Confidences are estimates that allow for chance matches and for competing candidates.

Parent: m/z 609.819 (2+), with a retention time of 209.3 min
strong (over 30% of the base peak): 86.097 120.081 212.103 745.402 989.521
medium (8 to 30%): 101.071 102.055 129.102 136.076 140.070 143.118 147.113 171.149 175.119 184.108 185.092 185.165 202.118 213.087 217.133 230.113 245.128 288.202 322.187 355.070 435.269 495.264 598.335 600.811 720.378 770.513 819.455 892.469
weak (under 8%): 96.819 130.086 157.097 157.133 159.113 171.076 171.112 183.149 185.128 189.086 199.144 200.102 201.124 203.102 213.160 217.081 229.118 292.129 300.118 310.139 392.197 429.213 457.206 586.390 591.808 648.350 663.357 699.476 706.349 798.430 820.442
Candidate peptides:
1. QTPFFYIFR: firm
Molecular formula: C62H83N13O13
Theoretical neutral mass: 1217.6233 Da
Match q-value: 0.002
Precursor neutral mass: 1217.623 Da
Termini: one end was not made by the enzyme
Order taken from the database: Q1-T2
Ion assignments:
86.10 → imm. L/I
989.52 → y7
745.40 → y5
120.08 → imm. F
212.10 → b2-H2O
217.13 → internal-PF-CO
175.12 → y1
598.34 → y4
495.26 → y7 2+
892.47 → y6
202.12 → a2
230.11 → b2
245.13 → internal-PF
136.08 → imm. Y
435.27 → y3
213.09 → b2-NH3
322.19 → y2
600.81 → precursor-H2O 2+
101.07 → a1
457.21 → b4-NH3
310.14 → b3-NH3
392.20 → internal-PFF

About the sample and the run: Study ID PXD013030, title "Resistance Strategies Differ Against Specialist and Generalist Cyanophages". Sample conditions: organism: Synechococcus; treatment: cyanophage infection. The digest was prepared with trypsin. Instrument: Q Exactive; fragmentation: HCD.